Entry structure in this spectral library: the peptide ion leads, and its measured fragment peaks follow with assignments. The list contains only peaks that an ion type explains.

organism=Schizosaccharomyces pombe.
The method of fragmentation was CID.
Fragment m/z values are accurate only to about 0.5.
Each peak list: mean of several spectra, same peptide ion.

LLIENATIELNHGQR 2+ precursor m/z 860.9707
360.30 25 y_3
497.40 31 y_4
611.30 64 y_5
612.30 16 y_5+i
682.60 21 y_12-H2O²⁺
691.50 27 y_12²⁺
724.40 74 y_6
725.40 21 y_6+i
737.60 17 b_7-H2O
738.30 14 b_7-NH3
747.90 45 y_13²⁺
850.50 19 b_8-H2O
852.10 100 parent-H2O²⁺
853.40 79 y_7
966.60 56 y_8
967.50 17 y_8+i
979.40 14 b_9-H2O
1067.60 85 y_9
1068.60 36 y_9+i
1138.50 33 y_10
1139.60 17 y_10+i
1252.60 34 y_11
1253.70 14 y_11+i
1361.80 26 b_12
1381.60 16 y_12
1546.80 14 b_14
Conf.: 0.99

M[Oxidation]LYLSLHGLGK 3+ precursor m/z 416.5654
233.20 25 a_2
261.10 9 b_2
356.30 36 y_7²⁺ or y_4-H2O
374.20 18 y_4
494.50 100 y_9²⁺
711.50 14 y_7
Conf.: 0.99

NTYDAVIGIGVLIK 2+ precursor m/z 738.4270
373.30 15 y_3
472.30 53 y_4
529.30 58 y_5
547.30 15 b_5-H2O
642.40 28 y_6
646.30 24 b_6-H2O
664.30 34 b_6
681.60 27 y_13²⁺
699.50 100 y_7
700.50 22 y_7+i
759.40 26 b_7-H2O
777.40 24 b_7
812.50 89 y_8
813.50 18 y_8+i
817.40 15 b_8-NH3
911.60 35 y_9
947.40 30 b_9
982.60 23 y_10
987.40 15 b_10-NH3
1004.50 49 b_10
1005.50 16 b_10+i
1097.60 24 y_11
1103.50 18 b_11
1216.60 18 b_12
1329.70 39 b_13
Conf.: 0.99

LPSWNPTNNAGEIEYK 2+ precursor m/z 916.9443
310.20 8 y_2
552.40 8 y_4
570.40 6 a_5
598.30 16 b_5
618.60 7 y_11²⁺
738.40 15 y_6
809.50 8 y_7
860.60 28 y_15²⁺
1037.40 11 y_9
1038.60 8 y_9+i
1138.60 6 y_10
1217.60 8 y_11-H2O
1235.40 100 y_11
1236.50 55 y_11+i
1281.50 10 b_12
1331.80 8 y_12-H2O
1349.50 35 y_12
1350.50 14 y_12+i
1523.70 11 b_14
1622.70 9 y_14
1623.60 7 y_14+i
Conf.: 0.99

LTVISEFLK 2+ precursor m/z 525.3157
187.20 6 a_2
197.20 3 b_2-H2O
215.10 14 b_2
296.20 13 b_3-H2O
314.20 4 b_3
407.30 3 y_3
409.30 3 b_4-H2O
418.30 6 y_7²⁺
427.30 9 b_4
469.00 2 y_8²⁺
496.40 2 b_5-H2O
516.40 73 parent-H2O²⁺
536.40 7 y_4
623.30 45 y_5
624.30 2 y_5+i
736.40 52 y_6
737.50 2 y_6+i
835.50 100 y_7
836.50 7 y_7+i
885.50 5 b_8-H2O
903.40 3 b_8
936.60 5 y_8
Conf.: 0.99

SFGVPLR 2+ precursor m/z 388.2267
175.10 12 y_1
207.10 34 a_2
235.10 34 b_2
292.10 14 b_3
363.20 13 a_4
367.20 6 y_3-H2O
379.20 18 parent-H2O²⁺
484.40 3 y_4
541.30 100 y_5
542.40 3 y_5+i
Conf.: 0.98